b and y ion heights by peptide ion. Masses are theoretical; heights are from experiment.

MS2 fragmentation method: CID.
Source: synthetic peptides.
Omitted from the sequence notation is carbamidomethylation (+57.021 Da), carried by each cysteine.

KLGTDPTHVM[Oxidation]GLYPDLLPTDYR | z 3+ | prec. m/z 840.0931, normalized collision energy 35
[715.361, 100] <b_13(2+)>, [1089.557, 91] <y_9>, [1091.048, 67] <b_20(2+)>, [934.485, 45] <b_17(2+)>, [651.310, 41] <y_5>, [1002.498, 28] <y_17(2+)>, [338.182, 22] <y_2>, [877.478, 22] <y_7>,
[683.356, 20] <y_11(2+)>, [1139.046, 19] <y_20(2+)>, [1252.621, 19] <y_10>, [633.829, 18] <b_12(2+)>, [1195.589, 16] <y_21(2+)>, [515.282, 13] <b_5>, [764.394, 13] <y_6>, [545.282, 11] <y_9(2+)>,
[821.401, 11] <b_15(2+)>, [1429.714, 7] <b_13>, [577.287, 6] <b_11(2+)>, [626.814, 6] <y_10(2+)>, [949.510, 6] <b_9>, [992.505, 6] <y_8>, [903.448, 5] <y_15(2+)>, [1266.651, 5] <b_12>,
[326.158, 4] <y_5(2+)>, [548.776, 4] <b_10(2+)>, [1060.012, 4] <y_18(2+)>, [1422.726, 4] <y_12>, [439.243, 3] <y_7(2+)>, [785.385, 3] <y_13(2+)>, [850.442, 3] <b_8>, [496.756, 2] <y_8(2+)>,
[554.257, 2] <y_4>, [612.335, 2] <b_6>, [713.383, 2] <b_7>, [763.887, 2] <b_14(2+)>, [1110.536, 2] <y_19(2+)>, [1172.580, 2] <b_21(2+)>, [1365.705, 2] <y_11>, [475.259, 1] <b_9(2+)>,
[711.867, 1] <y_12(2+)>, [983.011, 1] <b_18(2+)>, [1033.535, 1] <b_19(2+)>, [1569.762, 1] <y_13>

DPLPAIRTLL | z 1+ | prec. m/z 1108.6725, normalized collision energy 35
[993.646, 100] <y_9>, [896.593, 2] <y_8>, [783.509, 1] <y_7>, [977.578, 1] <b_9>

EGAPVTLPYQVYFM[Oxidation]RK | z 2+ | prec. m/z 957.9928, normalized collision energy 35
[1247.624, 100] <y_9>, [829.442, 66] <y_13(2+)>, [893.471, 21] <y_15(2+)>, [1360.708, 12] <y_10>, [1461.756, 12] <y_11>, [760.381, 11] <y_5>, [668.361, 10] <b_7>, [864.961, 8] <y_14(2+)>,
[731.382, 7] <y_11(2+)>, [454.230, 6] <b_5>, [597.318, 6] <y_4>, [624.316, 5] <y_9(2+)>, [859.449, 5] <y_6>, [987.508, 4] <y_7>, [680.858, 3] <y_10(2+)>, [884.940, 3] <b_15(2+)>,
[928.477, 3] <b_9>, [450.249, 2] <y_3>, [555.277, 2] <b_6>, [765.414, 2] <b_8>, [1056.536, 2] <b_10>, [1150.571, 2] <y_8>, [1155.604, 2] <b_11>, [1318.668, 2] <b_12>,
[303.214, 1] <y_2>, [575.789, 1] <y_8(2+)>, [1560.824, 1] <y_12>

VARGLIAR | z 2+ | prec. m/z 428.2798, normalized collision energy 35
[681.441, 100] <b_7>, [529.346, 89] <y_5>, [175.119, 69] <y_1>, [610.404, 55] <b_6>, [327.214, 32] <b_3>, [343.227, 20] <y_6(2+)>, [359.240, 16] <y_3>, [378.746, 16] <y_7(2+)>,
[497.319, 14] <b_5>, [171.113, 12] <b_2>, [246.156, 10] <y_2>, [384.235, 8] <b_4>, [472.324, 8] <y_4>, [341.224, 2] <b_7(2+)>

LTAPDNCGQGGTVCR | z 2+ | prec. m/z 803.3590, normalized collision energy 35
[660.775, 100] <y_12(2+)>, [696.293, 51] <y_13(2+)>, [649.309, 10] <y_6>, [1320.542, 7] <y_12>, [834.389, 6] <y_8>, [1108.462, 6] <y_10>, [994.419, 5] <y_9>, [335.150, 3] <y_2>,
[592.287, 3] <y_5>, [746.817, 3] <y_14(2+)>, [777.367, 3] <y_7>, [434.218, 2] <y_3>, [535.266, 2] <y_4>, [772.329, 2] <b_7>, [957.409, 2] <b_9>, [1223.489, 2] <y_11>,
[498.256, 1] <b_5>, [554.735, 1] <y_10(2+)>, [612.299, 1] <b_6>, [1391.579, 1] <y_13>

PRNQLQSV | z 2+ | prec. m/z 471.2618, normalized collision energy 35
[737.405, 100] <b_6>, [369.206, 63] <b_6(2+)>, [609.347, 58] <b_5>, [412.722, 56] <b_7(2+)>, [205.118, 44] <y_2>, [496.263, 16] <b_4>, [333.177, 14] <y_3>, [422.735, 12] <y_7(2+)>,
[254.161, 11] <b_2>, [305.177, 8] <b_5(2+)>, [368.204, 6] <b_3>, [446.261, 4] <y_4>, [688.362, 4] <y_6>, [824.437, 4] <b_7>, [248.635, 2] <b_4(2+)>, [574.320, 1] <y_5>,
[844.464, 1] <y_7>

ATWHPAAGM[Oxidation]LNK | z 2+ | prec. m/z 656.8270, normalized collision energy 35
[817.424, 100] <y_8>, [496.230, 30] <b_4>, [477.745, 24] <y_9(2+)>, [570.785, 14] <y_10(2+)>, [954.483, 11] <y_9>, [578.297, 6] <y_5>, [621.308, 6] <y_11(2+)>, [1166.541, 5] <b_11>,
[593.283, 4] <b_5>, [649.334, 4] <y_6>, [720.371, 4] <y_7>, [735.357, 4] <b_7>, [409.215, 3] <y_8(2+)>, [583.774, 3] <b_11(2+)>, [939.414, 3] <b_9>, [1052.498, 3] <b_10>,
[261.156, 2] <y_2>, [325.171, 2] <y_6(2+)>, [374.240, 2] <y_3>, [470.211, 1] <b_9(2+)>, [521.275, 1] <y_4>, [526.753, 1] <b_10(2+)>, [664.320, 1] <b_6>, [792.379, 1] <b_8>

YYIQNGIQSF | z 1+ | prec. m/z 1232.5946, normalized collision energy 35
[852.425, 100] <b_7>, [1067.516, 92] <b_9>, [980.484, 88] <b_8>, [793.384, 63] <y_7>, [906.468, 57] <y_8>, [665.325, 55] <y_6>, [739.341, 28] <b_6>, [682.320, 25] <b_5>,
[568.277, 14] <b_4>, [440.218, 7] <b_3>, [551.282, 7] <y_5>, [381.177, 6] <y_3>, [1069.531, 5] <y_9>

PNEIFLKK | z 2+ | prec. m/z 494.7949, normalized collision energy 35
[777.487, 100] <y_6>, [341.146, 75] <b_3>, [648.444, 75] <y_5>, [891.530, 68] <y_7>, [535.360, 67] <y_4>, [212.103, 56] <b_2>, [714.382, 51] <b_6>, [842.477, 48] <b_7>,
[454.230, 43] <b_4>, [446.269, 33] <y_7(2+)>, [601.298, 29] <b_5>, [275.208, 23] <y_2>, [388.292, 19] <y_3>, [147.113, 16] <y_1>, [389.247, 14] <y_6(2+)>, [421.742, 6] <b_7(2+)>

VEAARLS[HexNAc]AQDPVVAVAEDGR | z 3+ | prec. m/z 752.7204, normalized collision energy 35
[717.353, 100] <y_7>, [816.421, 87] <y_8>, [547.247, 74] <y_5>, [646.315, 61] <y_6>, [1012.542, 51] <y_10>, [1041.521, 46] <b_19(2+)>, [506.775, 41] <y_10(2+)>, [476.210, 36] <y_4>,
[1014.521, 33] <y_18(2+)>, [720.870, 22] <b_12(2+)>, [1244.612, 16] <b_10>, [663.836, 15] <y_13(2+)>, [855.457, 15] <b_15(2+)>, [622.810, 14] <b_10(2+)>, [890.976, 10] <b_16(2+)>, [232.140, 9] <y_2>,
[347.167, 9] <y_3>, [628.318, 9] <y_12(2+)>, [1127.569, 9] <y_11>, [527.294, 8] <b_5>, [640.378, 8] <b_6>, [943.484, 8] <y_16(2+)>, [564.288, 7] <y_11(2+)>, [671.336, 7] <b_11(2+)>,
[805.923, 7] <b_14(2+)>, [930.489, 6] <b_7>, [1001.526, 6] <b_8>, [408.714, 5] <y_8(2+)>, [915.489, 5] <y_9>, [1129.585, 5] <b_9>, [770.404, 4] <b_13(2+)>, [955.497, 4] <b_17(2+)>,
[458.248, 3] <y_9(2+)>, [1440.733, 3] <b_12>, [229.118, 2] <b_2>, [323.661, 2] <y_6(2+)>, [865.434, 2] <y_15(2+)>, [1079.043, 2] <y_19(2+)>, [300.155, 1] <b_3>, [359.180, 1] <y_7(2+)>,
[371.193, 1] <b_4>, [465.748, 1] <b_7(2+)>, [979.003, 1] <y_17(2+)>, [1341.664, 1] <b_11>, [1539.801, 1] <b_13>